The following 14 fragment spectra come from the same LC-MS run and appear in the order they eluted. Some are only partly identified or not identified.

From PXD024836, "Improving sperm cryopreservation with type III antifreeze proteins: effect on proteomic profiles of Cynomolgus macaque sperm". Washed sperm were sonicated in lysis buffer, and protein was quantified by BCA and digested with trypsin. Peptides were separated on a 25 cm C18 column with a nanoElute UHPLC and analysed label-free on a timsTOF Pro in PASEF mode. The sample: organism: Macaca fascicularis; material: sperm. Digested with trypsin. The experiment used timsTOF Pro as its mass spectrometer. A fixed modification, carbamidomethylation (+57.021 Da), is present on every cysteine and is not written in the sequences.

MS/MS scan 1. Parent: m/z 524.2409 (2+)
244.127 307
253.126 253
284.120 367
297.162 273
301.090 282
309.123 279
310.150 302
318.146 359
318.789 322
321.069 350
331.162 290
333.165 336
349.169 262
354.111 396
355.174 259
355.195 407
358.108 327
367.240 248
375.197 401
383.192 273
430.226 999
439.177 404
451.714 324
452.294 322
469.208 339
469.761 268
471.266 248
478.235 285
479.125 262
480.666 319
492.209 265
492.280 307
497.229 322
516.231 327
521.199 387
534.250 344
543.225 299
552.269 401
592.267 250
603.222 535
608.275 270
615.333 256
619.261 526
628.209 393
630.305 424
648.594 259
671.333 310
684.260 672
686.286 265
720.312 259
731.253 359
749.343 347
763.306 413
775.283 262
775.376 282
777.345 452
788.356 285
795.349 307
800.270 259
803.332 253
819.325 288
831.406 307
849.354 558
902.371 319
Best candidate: none found

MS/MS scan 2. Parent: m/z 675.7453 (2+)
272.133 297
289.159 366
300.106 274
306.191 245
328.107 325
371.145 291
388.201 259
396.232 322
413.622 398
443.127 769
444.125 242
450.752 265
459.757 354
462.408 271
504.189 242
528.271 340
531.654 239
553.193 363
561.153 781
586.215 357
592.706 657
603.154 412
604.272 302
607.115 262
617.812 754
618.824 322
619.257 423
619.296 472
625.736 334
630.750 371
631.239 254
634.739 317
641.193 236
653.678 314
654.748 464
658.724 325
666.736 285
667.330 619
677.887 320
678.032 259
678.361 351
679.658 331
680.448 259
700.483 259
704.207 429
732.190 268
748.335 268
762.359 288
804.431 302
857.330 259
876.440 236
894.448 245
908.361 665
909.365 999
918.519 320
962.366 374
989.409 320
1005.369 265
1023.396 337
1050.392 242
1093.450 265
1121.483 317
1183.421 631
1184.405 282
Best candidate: none found

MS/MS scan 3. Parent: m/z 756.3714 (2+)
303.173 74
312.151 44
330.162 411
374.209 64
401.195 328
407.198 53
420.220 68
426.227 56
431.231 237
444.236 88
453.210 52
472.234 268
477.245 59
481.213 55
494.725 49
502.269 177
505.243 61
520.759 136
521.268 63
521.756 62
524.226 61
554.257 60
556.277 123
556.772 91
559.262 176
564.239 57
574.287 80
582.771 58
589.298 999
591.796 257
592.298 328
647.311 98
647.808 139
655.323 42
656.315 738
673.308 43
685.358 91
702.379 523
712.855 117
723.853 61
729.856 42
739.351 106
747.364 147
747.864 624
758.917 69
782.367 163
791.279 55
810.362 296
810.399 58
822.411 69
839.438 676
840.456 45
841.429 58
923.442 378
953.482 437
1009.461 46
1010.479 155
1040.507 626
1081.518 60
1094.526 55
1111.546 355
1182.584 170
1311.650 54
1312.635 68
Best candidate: SIEAASNHISAGAQR
P(correct): 99%
Molecular formula: C61H102N22O23
Share of listed intensity explained: 85%
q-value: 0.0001
Matched peaks:
y2: 303.173
y3: 374.209
y4: 431.231
y5: 502.269
y6: 589.298
y7: 702.379
y8: 839.438
y8(2+): 420.220
y9: 953.482
y9(2+): 477.245
y10: 1040.507
y10(2+): 520.759
y11: 1111.546
y11(2+): 556.277
y12: 1182.584
y12(2+): 591.796
y13(2+): 656.315
y14(2+): 712.855
b3: 330.162
b4: 401.195
b5: 472.234
b6: 559.262
b7: 673.308
b8: 810.362
b9: 923.442
b10: 1010.479
b11: 1081.518
y7-NH3: 685.358
y8-NH3: 822.411
y11-NH3: 1094.526
y13-H2O(2+): 647.311
y13-NH3(2+): 647.808
b3-H2O: 312.151
a8: 782.367
parent-H2O(2+): 747.364
parent-NH3(2+): 747.864
y12(2+)+i: 592.298

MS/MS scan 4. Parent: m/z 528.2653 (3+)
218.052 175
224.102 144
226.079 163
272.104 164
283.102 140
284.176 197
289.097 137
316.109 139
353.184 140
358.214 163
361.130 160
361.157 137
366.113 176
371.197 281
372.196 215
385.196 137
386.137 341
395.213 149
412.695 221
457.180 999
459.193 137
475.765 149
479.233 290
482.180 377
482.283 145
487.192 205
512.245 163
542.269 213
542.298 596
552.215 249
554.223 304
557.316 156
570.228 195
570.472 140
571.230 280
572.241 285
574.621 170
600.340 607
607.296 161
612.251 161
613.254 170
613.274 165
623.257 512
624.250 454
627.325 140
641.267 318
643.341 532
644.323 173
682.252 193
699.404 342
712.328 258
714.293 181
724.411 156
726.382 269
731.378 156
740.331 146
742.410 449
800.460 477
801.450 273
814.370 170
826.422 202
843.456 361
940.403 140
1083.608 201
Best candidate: APCGAPSVTVTK[+43.0058]SHK
P(correct): 85%
Molecular formula: C66H111N21O22S
Share of listed intensity explained: 35%
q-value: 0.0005
Matched peaks:
y3: 371.197
y4: 542.298
y5: 643.341
y6: 742.410
y7: 843.456
b4: 386.137
b5: 457.180
b6: 554.223
b7: 641.267
b8: 740.331
y3-H2O: 353.184
y6-H2O: 724.411
y7-NH3: 826.422
b7-H2O: 623.257
internal PCGAPS: 570.228

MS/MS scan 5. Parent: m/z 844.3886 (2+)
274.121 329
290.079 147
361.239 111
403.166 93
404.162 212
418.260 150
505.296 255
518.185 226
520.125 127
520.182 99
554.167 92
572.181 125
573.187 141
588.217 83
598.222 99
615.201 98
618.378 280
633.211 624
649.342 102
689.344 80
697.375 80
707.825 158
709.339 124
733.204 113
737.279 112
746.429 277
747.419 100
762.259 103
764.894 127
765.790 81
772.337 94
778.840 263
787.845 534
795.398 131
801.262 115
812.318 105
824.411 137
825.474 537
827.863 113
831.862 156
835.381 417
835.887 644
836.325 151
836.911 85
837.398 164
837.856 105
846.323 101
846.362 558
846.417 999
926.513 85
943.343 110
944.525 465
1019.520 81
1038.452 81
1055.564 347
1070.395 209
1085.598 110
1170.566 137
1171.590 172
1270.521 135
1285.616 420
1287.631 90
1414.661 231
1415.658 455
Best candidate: not identified

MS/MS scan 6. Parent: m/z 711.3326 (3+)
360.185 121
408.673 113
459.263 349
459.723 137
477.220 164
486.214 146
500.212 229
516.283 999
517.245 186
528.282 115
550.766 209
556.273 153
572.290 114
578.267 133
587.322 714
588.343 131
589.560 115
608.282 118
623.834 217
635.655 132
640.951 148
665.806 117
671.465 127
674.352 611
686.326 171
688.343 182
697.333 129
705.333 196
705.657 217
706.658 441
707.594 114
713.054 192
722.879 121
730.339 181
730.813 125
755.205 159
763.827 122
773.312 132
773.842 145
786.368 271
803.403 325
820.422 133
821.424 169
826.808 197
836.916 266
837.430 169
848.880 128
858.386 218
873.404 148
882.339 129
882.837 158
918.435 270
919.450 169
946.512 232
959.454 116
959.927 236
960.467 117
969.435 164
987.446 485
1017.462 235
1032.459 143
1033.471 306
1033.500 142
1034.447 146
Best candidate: LTGFHETSNIND[-18.0106]FSAGVANR
P(correct): 90%
Molecular formula: C92H138N28O31
Share of listed intensity explained: 44%
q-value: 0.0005
Matched peaks:
y4: 459.263
y5: 516.283
y6: 587.322
y7: 674.352
y8: 821.424
y9: 918.435
y9(2+): 459.723
y10: 1032.459
y18(2+): 959.454
b5: 556.273
b7: 786.368
b8: 873.404
b9: 987.446
b10(2+): 550.766
y8-H2O: 803.403
y16-NH3(2+): 848.880
b9-H2O: 969.435
parent-H2O(3+): 705.333
parent-NH3(3+): 705.657

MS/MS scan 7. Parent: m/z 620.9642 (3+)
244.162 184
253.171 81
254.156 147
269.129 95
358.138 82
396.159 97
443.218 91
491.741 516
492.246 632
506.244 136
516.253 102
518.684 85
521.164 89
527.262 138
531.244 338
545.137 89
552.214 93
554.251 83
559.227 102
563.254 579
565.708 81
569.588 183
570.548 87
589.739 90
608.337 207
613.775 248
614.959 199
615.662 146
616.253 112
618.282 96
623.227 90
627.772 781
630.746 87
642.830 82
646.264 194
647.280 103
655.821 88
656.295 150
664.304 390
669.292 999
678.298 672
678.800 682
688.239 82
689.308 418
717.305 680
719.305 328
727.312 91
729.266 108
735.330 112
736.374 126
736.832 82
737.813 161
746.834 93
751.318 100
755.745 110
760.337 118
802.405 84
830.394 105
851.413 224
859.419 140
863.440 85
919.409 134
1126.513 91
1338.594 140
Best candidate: K[+43.0058]QCANLETAIADAEQR
P(correct): 40%
Matched peaks:
y5: 618.282
y6: 689.308
y7: 802.405
b4: 531.244
parent-H2O(3+): 614.959

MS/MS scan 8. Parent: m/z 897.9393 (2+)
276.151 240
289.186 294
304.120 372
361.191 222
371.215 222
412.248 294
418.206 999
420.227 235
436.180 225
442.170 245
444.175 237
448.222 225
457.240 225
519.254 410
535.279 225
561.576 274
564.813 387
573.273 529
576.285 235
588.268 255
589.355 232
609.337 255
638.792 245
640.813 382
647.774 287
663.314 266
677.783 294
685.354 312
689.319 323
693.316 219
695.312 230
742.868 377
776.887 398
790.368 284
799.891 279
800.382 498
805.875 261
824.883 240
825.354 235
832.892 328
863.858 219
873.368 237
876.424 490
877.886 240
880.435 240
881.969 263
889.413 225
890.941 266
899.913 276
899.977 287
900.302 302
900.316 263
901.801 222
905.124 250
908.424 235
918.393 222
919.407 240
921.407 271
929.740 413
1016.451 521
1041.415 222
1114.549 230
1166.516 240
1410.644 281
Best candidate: PVNHGASSEGTLLQDAAK
P(correct): 65%
Matched peaks:
y3: 289.186
y15(2+): 742.868
y16(2+): 799.891
b4: 448.222
b6: 576.285
b7: 663.314
b10-H2O: 918.393

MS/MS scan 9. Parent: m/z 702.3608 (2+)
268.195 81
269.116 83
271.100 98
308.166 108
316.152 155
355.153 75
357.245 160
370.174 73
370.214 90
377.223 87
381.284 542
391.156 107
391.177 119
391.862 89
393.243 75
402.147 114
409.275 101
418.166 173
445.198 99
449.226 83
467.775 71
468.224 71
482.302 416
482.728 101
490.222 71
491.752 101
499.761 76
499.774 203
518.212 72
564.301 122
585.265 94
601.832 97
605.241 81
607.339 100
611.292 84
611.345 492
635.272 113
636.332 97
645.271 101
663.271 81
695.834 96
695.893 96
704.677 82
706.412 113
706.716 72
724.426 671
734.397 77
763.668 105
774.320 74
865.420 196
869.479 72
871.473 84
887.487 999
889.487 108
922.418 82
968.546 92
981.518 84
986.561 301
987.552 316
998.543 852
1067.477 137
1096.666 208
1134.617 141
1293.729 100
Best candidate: SNS[-18.0106]FVYLEPLPR
P(correct): 45%
Lower-ranked matches: S[-18.0106]NSFVYLEPLPR (confidence 40%)
Matched peaks (best match):
y4: 482.302
y5: 611.345
y6: 724.426
y7: 887.487
y8: 986.561
b3: 271.100
b4: 418.166
b8: 922.418
y6-H2O: 706.412
y7-H2O: 869.479
y8-H2O: 968.546
b6-NH3: 663.271

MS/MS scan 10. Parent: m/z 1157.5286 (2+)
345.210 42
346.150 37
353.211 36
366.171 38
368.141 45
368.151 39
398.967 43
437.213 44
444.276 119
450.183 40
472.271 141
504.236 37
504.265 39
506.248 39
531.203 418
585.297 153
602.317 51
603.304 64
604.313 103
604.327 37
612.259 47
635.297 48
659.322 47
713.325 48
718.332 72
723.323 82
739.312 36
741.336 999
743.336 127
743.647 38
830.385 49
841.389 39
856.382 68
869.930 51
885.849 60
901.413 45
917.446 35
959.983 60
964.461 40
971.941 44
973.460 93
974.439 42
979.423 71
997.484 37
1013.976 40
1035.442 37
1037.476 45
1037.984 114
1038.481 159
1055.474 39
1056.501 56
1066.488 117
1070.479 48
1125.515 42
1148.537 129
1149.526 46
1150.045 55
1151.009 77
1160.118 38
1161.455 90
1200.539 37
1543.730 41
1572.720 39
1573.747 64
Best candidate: YFYNAK[+43.0058]AGLCQPFVYGGCR
P(correct): 35%
Matched peaks:
y5: 612.259
b6: 830.385
b7: 901.413
b18(2+): 1070.479
y9-NH3: 1066.488
parent-H2O(2+): 1148.537

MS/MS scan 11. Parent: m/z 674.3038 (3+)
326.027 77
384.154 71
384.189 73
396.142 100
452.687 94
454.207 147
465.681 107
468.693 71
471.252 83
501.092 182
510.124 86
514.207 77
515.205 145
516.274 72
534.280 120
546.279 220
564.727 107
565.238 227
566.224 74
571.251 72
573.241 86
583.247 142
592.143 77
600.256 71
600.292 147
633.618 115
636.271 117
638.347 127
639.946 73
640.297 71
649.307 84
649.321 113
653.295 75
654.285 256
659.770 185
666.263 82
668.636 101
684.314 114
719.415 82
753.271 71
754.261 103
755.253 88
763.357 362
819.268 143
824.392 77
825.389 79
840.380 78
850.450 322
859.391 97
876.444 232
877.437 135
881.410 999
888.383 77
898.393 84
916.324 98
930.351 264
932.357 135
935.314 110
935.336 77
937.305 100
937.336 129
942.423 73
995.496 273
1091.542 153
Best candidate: unknown

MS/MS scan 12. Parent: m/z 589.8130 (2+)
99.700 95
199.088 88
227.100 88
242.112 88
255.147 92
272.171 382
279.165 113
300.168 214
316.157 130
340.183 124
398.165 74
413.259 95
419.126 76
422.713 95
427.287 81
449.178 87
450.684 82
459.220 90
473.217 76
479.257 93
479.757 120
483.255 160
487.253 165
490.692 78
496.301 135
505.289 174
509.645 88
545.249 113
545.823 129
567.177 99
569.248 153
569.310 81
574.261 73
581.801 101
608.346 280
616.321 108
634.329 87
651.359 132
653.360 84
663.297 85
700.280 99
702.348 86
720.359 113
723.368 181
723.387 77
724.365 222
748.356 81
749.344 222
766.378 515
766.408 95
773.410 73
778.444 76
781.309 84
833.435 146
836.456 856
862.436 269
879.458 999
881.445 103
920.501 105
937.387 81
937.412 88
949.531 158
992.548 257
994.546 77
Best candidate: WLLDFASK[+43.0058]R
P(correct): 85%
Molecular formula: C55H83N15O14
Share of listed intensity explained: 36%
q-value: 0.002
Matched peaks:
y5: 651.359
y6: 766.378
y7: 879.458
y8: 992.548
b2: 300.168
b3: 413.259
b7: 833.435
y4-NH3: 487.253
y5-NH3: 634.329
y6-NH3: 749.344
y7-NH3: 862.436
a2: 272.171

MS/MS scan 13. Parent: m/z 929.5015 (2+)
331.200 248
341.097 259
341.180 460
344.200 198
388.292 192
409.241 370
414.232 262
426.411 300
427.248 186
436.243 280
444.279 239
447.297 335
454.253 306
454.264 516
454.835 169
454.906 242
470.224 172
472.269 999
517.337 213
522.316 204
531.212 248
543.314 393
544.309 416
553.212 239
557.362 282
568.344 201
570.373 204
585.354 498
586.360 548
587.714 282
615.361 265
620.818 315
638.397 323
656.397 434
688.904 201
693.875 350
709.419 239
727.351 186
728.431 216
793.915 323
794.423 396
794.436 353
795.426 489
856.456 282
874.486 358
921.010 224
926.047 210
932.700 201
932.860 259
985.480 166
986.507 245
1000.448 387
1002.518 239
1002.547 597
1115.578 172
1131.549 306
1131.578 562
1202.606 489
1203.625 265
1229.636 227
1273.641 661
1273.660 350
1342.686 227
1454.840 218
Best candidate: SAISLLAAEEEINQ[+0.9840]LKK
P(correct): 65%
Lower-ranked matches: SAISLLAAEEEIN[+0.9840]QLKK (confidence 30%)
Matched peaks (best match):
y3: 388.292
y4: 517.337
y8: 1002.547
y9: 1131.578
y10: 1202.606
y11: 1273.660
y12(2+): 693.875
b5: 472.269
b6: 585.354
b7: 656.397
b16(2+): 856.456
b4-H2O: 341.180
b5-H2O: 454.264
b7-H2O: 638.397
b8-H2O: 709.419
a5: 444.279
a6: 557.362
parent-NH3(2+): 921.010

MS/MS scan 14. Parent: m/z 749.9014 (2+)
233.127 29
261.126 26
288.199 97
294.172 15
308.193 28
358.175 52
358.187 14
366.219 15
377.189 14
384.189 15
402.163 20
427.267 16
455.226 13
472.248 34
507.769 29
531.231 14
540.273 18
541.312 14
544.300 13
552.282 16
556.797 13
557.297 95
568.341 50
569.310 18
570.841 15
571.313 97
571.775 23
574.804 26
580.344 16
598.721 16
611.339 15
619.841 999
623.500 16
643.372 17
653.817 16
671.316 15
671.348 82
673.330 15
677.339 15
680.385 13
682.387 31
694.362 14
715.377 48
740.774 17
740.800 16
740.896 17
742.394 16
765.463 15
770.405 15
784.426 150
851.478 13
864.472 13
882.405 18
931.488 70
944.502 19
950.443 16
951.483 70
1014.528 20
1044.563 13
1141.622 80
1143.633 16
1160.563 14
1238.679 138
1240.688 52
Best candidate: M[+15.9949]LPPLFLNPGDLR
P(correct): 99%
Molecular formula: C69H111N17O18S
Share of listed intensity explained: 71%
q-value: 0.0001
Matched peaks:
y2: 288.199
y5: 557.297
y7: 784.426
y8: 931.488
y9: 1044.563
y10: 1141.622
y10(2+): 571.313
y11: 1238.679
y11(2+): 619.841
b2: 261.126
b3: 358.175
b4: 455.226
b6: 715.377
y5-NH3: 540.273
a2: 233.127
parent-H2O(2+): 740.896
internal LPP: 308.193
internal FLNP: 472.248
internal PPLFL: 568.341
internal PPLFLN: 682.387